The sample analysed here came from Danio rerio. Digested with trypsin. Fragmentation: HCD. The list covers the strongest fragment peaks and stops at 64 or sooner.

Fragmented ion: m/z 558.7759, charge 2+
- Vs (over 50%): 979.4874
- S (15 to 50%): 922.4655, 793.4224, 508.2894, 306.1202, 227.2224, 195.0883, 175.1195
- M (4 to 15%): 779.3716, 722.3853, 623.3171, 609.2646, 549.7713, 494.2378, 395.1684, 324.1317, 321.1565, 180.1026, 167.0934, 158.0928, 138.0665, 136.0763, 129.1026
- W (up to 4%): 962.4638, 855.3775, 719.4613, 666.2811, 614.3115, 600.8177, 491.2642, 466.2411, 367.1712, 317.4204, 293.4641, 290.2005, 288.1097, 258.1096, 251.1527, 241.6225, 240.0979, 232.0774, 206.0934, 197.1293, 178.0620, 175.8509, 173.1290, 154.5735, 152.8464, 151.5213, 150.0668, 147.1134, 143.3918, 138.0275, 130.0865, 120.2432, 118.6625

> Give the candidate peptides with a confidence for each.
HGEAVDGLYR
Confidence: confident, 99%

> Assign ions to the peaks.
m/z 175.1195: y1
m/z 508.2894: y4
m/z 623.3171: y5
m/z 722.3853: y6
m/z 793.4224: y7
m/z 922.4655: y8
m/z 979.4874: y9
m/z 195.0883: b2
m/z 324.1317: b3
m/z 395.1684: b4
m/z 494.2378: b5
m/z 609.2646: b6
m/z 666.2811: b7
m/z 779.3716: b8
m/z 158.0928: y1-NH3
m/z 321.1565: y2-NH3
m/z 491.2642: y4-NH3
m/z 962.4638: y9-NH3
m/z 306.1202: b3-H2O
m/z 167.0934: a2
m/z 367.1712: a4
m/z 466.2411: a5
m/z 549.7713: parent-H2O++
m/z 240.0979: int. GEA-H2O
m/z 258.1096: int. GEA
m/z 136.0763: imm Y

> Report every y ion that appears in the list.
y1, y4, y5, y6, y7, y8 and y9.

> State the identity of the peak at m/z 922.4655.
Identity of m/z 922.4655: y8 - the last 8 residues (EAVDGLYR), charge 1+.

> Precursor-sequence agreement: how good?
Error +1.1 ppm vs. calculated m/z 558.7753.